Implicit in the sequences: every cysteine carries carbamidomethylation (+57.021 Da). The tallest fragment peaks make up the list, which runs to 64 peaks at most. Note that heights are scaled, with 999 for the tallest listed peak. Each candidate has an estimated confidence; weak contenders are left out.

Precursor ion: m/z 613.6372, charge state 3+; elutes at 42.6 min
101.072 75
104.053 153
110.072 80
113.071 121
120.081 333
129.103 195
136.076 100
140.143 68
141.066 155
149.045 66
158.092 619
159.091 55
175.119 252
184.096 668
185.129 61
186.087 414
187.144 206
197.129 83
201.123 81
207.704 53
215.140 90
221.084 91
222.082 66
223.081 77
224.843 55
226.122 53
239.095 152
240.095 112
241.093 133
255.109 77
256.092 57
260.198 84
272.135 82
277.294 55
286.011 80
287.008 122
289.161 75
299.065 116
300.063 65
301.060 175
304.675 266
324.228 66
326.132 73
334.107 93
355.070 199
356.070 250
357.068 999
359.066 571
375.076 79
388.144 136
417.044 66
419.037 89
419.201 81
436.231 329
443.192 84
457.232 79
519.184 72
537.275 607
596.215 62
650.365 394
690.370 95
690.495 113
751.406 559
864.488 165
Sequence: NASDMIDK(succ)LTLTFNR
ID confidence: 99%
Mass error: +1.0 ppm
Bonds covered: 10 of 14
Protein match: ATP synthase F(1) complex subunit gamma, mitochondrial (Atp5f1c, Q91VR2)
Identified fragments: 175.119 is y1 | 289.161 is y2 | 436.231 is y3 | 537.275 is y4 | 650.365 is y5 | 751.406 is y6 | 864.488 is y7 | 186.087 is b2 | 388.144 is b4 | 519.184 is b5 | 272.135 is y2-NH3 | 419.201 is y3-NH3 | 255.109 is b3-H2O | 256.092 is b3-NH3 | 158.092 is a2 | 334.107 is internal SDM | 104.053 is imm. M | 120.081 is imm. F

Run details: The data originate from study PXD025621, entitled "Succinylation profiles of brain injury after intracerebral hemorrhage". organism=Mus musculus. Recorded for this sample: strain: C57BL/6; material: brain tissue; treatment: sham (saline injection); time: 3 days after surgery; extract: succinyllysine-enriched peptides. Protease for the digest: trypsin. The measurements used Q Exactive HF as the mass spectrometer and HCD for fragmentation.